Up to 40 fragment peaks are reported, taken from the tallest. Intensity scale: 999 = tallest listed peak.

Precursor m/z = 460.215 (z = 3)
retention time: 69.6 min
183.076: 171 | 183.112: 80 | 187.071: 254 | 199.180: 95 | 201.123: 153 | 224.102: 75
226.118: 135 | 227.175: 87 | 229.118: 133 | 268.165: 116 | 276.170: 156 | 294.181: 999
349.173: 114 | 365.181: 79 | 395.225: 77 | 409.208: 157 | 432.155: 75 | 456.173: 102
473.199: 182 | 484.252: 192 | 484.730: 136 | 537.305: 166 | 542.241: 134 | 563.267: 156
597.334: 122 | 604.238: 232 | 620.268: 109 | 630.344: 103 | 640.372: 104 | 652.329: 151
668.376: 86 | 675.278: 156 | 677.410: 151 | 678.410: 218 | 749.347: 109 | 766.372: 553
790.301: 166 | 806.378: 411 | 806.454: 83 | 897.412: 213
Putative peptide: (-18.01)-EAIDAMNDKDFK, 0.70
Neutral mass: 1377.623 Da
Ions assigned: b2 (183.076) | internal DA (187.071) | internal ID-CO (201.123) | internal ID (229.118) | a3 (268.165) | y2-H2O (276.170) | y2 (294.181) | y3 (409.208) | internal DAMN (432.155) | internal NDKD (473.199) | y8^2+ (484.730) | y4 (537.305) | y9^2+ (542.241) | y5 (652.329) | y6-NH3 (749.347) | y6 (766.372) | y7 (897.412)

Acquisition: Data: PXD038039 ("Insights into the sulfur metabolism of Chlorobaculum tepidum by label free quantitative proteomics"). Taxon: Chlorobaculum tepidum TLS. Experimental condition: material: whole cell lysate; time: 20 hours post incubation. Proteolysis was carried out with trypsin. Ion dissociation was performed by HCD.